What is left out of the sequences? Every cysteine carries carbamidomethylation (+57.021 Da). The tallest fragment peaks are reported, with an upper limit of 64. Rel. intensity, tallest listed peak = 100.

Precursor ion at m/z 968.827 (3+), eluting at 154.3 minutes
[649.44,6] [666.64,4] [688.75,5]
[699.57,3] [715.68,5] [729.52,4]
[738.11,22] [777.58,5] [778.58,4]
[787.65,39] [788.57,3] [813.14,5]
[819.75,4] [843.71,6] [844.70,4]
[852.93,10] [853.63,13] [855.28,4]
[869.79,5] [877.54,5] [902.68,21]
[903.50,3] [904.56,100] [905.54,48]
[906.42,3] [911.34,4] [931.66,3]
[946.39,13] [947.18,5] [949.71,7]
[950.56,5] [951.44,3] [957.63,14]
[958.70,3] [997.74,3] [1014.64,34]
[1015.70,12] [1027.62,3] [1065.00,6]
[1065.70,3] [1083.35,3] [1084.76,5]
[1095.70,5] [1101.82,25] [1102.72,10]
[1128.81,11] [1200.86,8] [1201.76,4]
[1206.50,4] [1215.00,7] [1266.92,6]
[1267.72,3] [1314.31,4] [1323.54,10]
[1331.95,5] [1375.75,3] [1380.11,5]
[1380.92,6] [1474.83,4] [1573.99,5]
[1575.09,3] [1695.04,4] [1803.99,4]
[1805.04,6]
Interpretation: VTYLTAQGDPAEEVVMVSGNQNDLLLK
Confidence: secure, 99%
Mods: none
Monoisotopic mass: 2903.4586 Da
Share of listed intensity explained: 54%
Bond coverage: 15 of 26
Observed mass: 2903.459 Da
Annotated peaks:
787.65	b15(2+)
1014.64	y9
1101.82	y10
738.11	b14(2+)
902.68	b17(2+)
957.63	y8
946.39	b18(2+)
1015.70	y9+i
1128.81	y21(2+)
1102.72	y10+i
852.93	b16(2+)
1323.54	b25(2+)
1200.86	y11
949.71	b9
1215.00	y23(2+)
843.71	y7
1266.92	b24(2+)
649.44	b6
777.58	b7
715.68	y6
1084.76	y10-17
1573.99	b15
1331.95	y12
1095.70	b21(2+)
1803.99	b17
666.64	y12(2+)
1201.76	y11+i
844.70	y7+i
1474.83	b14
958.70	y8+i
997.74	y9-17
1375.75	b13
931.66	b9-18
1575.09	b15+i

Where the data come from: Taxonomy: Sus scrofa domesticus. Sample conditions: material: decellularized breast fatty tissue extracellular matrix. Enzymatic digestion was performed using trypsin. Spectrometer: LTQ Orbitrap Elite. The fragment scans are low resolution (about ±0.5 m/z).